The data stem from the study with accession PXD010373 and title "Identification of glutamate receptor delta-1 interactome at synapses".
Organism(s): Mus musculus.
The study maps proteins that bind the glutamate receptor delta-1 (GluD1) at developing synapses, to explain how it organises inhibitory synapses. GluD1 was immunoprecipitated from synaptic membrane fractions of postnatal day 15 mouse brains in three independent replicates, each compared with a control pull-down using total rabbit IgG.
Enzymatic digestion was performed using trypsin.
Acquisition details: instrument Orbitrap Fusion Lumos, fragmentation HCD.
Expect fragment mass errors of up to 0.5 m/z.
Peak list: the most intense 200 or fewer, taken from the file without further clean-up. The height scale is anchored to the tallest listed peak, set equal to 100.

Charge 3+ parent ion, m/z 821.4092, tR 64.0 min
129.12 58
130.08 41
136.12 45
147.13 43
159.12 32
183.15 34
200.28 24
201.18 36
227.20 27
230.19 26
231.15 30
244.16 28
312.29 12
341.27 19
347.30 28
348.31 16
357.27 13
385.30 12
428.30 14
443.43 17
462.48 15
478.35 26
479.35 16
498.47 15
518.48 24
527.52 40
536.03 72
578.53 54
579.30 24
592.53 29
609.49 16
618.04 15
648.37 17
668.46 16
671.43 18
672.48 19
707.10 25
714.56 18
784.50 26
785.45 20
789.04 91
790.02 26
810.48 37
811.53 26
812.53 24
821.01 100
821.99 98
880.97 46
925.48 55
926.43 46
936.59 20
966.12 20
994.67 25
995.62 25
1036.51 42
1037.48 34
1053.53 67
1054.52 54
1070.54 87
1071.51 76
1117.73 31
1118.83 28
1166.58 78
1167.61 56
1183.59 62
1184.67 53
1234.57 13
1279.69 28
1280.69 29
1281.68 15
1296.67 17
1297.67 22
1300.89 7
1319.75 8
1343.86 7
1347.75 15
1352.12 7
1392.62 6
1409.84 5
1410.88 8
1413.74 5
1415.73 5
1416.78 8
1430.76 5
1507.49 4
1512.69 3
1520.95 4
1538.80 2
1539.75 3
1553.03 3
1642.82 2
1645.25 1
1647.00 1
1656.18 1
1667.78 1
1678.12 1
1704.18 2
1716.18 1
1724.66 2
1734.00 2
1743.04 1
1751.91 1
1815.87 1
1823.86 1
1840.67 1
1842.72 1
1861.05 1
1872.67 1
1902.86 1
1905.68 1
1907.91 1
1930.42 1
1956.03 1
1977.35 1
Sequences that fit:
1. FGGSAHNITQGIILQDSNMMSLK (99%)
Modifications: none | Molecular formula: C105H172N30O34S2 | Calculated monoisotopic mass: 2461.2094 Da | Explained intensity: 42% | Bond coverage: 13 of 22 | Protein: Leucine zipper putative tumor suppressor 1 (Lzts1, P60853) | Protein positions: 206-228 | Organism: Mus musculus | Measured neutral mass: 2461.206 Da | Residues the ladder does not order: F1-N7, Q10-G11, S17-N18, S21-L22
Peak labels: 147.13 is y1 | 347.30 is y3 | 478.35 is y4 | 609.49 is y5 | 810.48 is y7 | 925.48 is y8 | 1053.53 is y9 | 1166.58 is y10 | 1279.69 is y11 | 1392.62 is y12 | 671.43 is b7 | 784.50 is b8 | 443.43 is b9^2+ | 1070.54 is b11 | 536.03 is b11^2+ | 1183.59 is b12 | 592.53 is b12^2+ | 1296.67 is b13 | 1409.84 is b14 | 129.12 is y1-18 | 1036.51 is y9-17 | 244.16 is b3-18 | 498.47 is b10-18^2+ | 1520.95 is b15-17 | 527.52 is y9^2+ or b11-17^2+ | 1037.48 is y9-17 isotope | 1054.52 is y9 isotope | 1167.61 is y10 isotope | 1184.67 is b12 isotope